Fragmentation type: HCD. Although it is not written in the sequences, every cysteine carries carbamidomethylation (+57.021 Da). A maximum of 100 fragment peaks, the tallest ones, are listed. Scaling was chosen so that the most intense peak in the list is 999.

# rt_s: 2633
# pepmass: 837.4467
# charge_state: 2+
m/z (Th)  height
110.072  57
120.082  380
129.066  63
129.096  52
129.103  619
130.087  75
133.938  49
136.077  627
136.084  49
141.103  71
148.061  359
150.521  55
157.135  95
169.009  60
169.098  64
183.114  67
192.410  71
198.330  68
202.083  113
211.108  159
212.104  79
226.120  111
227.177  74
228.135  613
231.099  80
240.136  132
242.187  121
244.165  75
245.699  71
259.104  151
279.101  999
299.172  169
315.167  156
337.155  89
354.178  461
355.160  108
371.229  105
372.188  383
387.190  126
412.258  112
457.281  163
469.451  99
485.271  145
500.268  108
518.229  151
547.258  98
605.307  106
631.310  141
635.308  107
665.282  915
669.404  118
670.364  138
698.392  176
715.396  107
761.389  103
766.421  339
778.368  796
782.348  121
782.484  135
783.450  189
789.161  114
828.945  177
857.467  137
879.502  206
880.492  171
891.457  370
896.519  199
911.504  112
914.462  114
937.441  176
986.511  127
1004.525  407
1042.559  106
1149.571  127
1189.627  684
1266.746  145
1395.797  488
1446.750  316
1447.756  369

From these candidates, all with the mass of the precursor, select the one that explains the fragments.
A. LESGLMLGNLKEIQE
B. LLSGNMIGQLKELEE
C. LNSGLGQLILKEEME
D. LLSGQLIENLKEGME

The answer is C, LNSGLGQLILKEEME.

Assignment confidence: 99%
Ion assignments: y(1)+ 148.061; y(2)+ 279.101; y(5)+ 665.282; y(6)+ 778.368; y(7)+ 891.457; y(8)+ 1004.525; y(10)+ 1189.627; y(13)+ 1446.750; b(2)+ 228.135; b(3)+ 315.167; b(4)+ 372.188; b(5)+ 485.271; b(7)+ 670.364; b(8)+ 783.450; b(9)+ 896.519; b(12)+ 1266.746; b(13)+ 1395.797; b(13)++ 698.392; y(8)-H2O+ 986.511; b(2)-NH3+ 211.108; b(4)-H2O+ 354.178; b(4)-NH3+ 355.160; b(8)-NH3+ 766.421; b(9)-NH3+ 879.502; a(5)+ 457.281; parent-NH3++ 828.945; NS internal 202.083; LI internal 227.177; LK internal 242.187; NSG internal 259.104; LGQ internal 299.172; LKE internal 371.229; KEE internal 387.190; LGQL internal 412.258; KEEM internal 518.229; y(13)+ 13C 1447.756